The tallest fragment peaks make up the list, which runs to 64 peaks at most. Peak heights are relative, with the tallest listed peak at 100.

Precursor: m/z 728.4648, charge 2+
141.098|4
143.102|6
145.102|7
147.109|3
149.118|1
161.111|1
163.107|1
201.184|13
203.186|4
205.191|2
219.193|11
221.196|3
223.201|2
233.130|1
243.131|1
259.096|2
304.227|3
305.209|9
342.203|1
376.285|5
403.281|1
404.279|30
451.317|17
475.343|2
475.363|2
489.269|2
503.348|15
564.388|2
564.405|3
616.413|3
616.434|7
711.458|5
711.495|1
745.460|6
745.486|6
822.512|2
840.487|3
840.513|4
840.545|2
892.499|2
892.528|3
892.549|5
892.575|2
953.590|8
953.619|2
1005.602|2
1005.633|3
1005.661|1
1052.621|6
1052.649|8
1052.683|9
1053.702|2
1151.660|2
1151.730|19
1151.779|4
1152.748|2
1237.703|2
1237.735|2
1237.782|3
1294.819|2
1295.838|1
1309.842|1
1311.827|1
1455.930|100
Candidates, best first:
  [iTRAQ8plex]-VVIEFIK[iTRAQ8plex] [0.50]
  [iTRAQ8plex]-VVIEFLK[iTRAQ8plex] [0.50]
The I/L forms fit the peaks equally well.
Observed mass: 1454.915 Da
Labelled peaks for the leading candidate:
y1 451.317
y2 564.405
y3 711.458
y4 840.513
y5 953.590
y6 1052.649
b1 404.279
b2 503.348
b3 616.434
b4 745.486
b5 892.549
b6 1005.633
y4-H2O 822.512
a1 376.285
a2 475.363
precursor 1455.930
internal VIE 342.203
internal VIEF 489.269
cleaved tag 305.209

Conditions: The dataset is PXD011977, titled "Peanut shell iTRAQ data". Sample organism: Arachis hypogaea. Sample details: run type: fraction series; material: shell; extract: high-pH reversed-phase peptide fraction; itraq channels: mixed treatment conditions. For digestion, trypsin was used. Data acquired on TripleTOF 5600.